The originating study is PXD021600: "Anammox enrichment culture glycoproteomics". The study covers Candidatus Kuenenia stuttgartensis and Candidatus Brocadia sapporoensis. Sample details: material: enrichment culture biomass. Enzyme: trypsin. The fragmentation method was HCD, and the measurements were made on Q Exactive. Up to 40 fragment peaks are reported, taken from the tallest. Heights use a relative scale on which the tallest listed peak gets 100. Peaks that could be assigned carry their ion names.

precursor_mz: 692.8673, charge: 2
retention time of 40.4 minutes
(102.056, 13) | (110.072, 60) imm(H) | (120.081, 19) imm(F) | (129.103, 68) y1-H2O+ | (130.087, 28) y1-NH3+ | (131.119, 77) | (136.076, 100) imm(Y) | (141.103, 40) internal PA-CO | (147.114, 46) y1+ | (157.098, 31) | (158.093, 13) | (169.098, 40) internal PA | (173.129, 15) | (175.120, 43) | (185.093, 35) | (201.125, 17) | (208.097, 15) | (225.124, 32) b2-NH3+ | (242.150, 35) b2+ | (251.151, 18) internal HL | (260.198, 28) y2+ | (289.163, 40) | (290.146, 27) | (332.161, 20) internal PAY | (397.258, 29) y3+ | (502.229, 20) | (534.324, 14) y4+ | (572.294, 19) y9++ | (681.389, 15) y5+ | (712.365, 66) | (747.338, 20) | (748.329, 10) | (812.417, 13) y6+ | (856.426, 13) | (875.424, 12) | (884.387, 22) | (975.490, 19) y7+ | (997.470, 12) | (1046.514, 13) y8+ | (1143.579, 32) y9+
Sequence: LQPAYMFHHLK
Confidence: firm, 99%
Molecular formula: C66H97N17O14S | Bond coverage: 9 of 10 | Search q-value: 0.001 | Order not shown by the fragments: L1-Q2